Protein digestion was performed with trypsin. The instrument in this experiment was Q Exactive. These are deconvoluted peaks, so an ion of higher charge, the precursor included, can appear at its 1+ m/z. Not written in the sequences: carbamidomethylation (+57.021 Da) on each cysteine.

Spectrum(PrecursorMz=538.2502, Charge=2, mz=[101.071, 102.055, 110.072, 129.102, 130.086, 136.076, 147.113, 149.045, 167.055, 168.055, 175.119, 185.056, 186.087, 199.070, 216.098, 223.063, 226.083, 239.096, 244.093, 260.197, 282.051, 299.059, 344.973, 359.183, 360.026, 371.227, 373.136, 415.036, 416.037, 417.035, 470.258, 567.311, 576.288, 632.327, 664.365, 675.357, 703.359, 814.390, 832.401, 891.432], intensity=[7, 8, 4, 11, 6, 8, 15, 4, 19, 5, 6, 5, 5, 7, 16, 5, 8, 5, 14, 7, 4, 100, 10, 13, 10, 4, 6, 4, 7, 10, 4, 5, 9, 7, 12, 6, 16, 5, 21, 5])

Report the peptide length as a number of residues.
9 residues.

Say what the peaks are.
imm(Q) (101.07); imm(E) (102.06); y1-H2O (129.10); y1-NH3 (130.09); y1 (147.11); a2 (216.10); b2-H2O (226.08); b2 (244.09); y2 (260.20); y3-H2O (371.23); b3 (373.14); y5 (632.33); y6 (703.36); y7-H2O (814.39); y7 (832.40)

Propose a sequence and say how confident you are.
NEEADQEIK
Certainty: 0.99

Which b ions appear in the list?
b2 and b3.

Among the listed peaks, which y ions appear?
y1, y2, y5, y6 and y7.

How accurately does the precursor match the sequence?
+2.7 ppm, based on a calculated m/z of 538.2487.